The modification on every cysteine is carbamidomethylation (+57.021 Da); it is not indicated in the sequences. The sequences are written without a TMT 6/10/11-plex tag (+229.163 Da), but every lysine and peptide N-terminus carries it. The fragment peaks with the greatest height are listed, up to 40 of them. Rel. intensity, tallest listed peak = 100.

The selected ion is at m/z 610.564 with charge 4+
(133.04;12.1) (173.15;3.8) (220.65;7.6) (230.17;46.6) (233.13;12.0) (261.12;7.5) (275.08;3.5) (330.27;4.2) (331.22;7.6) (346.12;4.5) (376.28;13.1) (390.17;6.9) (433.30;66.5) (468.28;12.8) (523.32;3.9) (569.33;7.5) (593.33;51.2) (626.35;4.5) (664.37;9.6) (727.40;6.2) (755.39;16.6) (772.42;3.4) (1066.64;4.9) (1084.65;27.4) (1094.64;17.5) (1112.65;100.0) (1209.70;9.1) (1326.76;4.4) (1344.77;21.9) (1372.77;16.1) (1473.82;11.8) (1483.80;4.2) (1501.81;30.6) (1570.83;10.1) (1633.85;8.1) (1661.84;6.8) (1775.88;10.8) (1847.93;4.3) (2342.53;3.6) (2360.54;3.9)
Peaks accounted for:
376.28 y1 +K
433.30 y2 +G
593.33 y3 +C
664.37 y4 +A
331.22 b1 +T
468.28 b2 +H
569.33 b3 +T
626.35 b4 +G
755.39 b5 +E
1112.65 b6 +K
1209.70 b7 +P
1372.77 b8 +Y
1501.81 b9 +E
1661.84 b10 +C
1775.88 b11 +N
1094.64 b6-H2O
1483.80 b9-H2O
727.40 a5
1084.65 a6
1344.77 a8
1473.82 a9
1633.85 a10
233.13 int PY-CO
261.12 int PY
275.08 int CN
346.12 int CNA
390.17 int PYE
133.04 imm. C(cam)
230.17 whole tag
Interpretation: THTGEKPYECNACGK
Chance of being right: 98%
PTMs: only the fixed ones; Theoretical neutral mass: 2438.2291 Da; Matched intensity: 91%; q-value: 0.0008; Neutral mass: 2438.227 Da; Residues whose order the peaks leave open: none

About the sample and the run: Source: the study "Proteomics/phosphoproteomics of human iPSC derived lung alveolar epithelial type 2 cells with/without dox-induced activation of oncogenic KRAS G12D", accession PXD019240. This sample is of Homo sapiens origin. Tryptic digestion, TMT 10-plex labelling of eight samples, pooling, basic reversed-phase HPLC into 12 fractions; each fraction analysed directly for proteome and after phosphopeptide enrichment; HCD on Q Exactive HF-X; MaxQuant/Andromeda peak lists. Recorded for this sample: strain: iPSC line with NKX2-1 GFP and SFTPC tdTomato reporters; material: iPSC-derived alveolar epithelial type 2 cells; genotype: doxycycline-inducible KRAS G12D in AAVS1; extract: whole proteome; tmt mix: doxycycline vs vehicle. The protease used was trypsin. The experiment used Q Exactive HF-X as its mass spectrometer. The software merged each recognised isotope cluster into one peak at charge 1.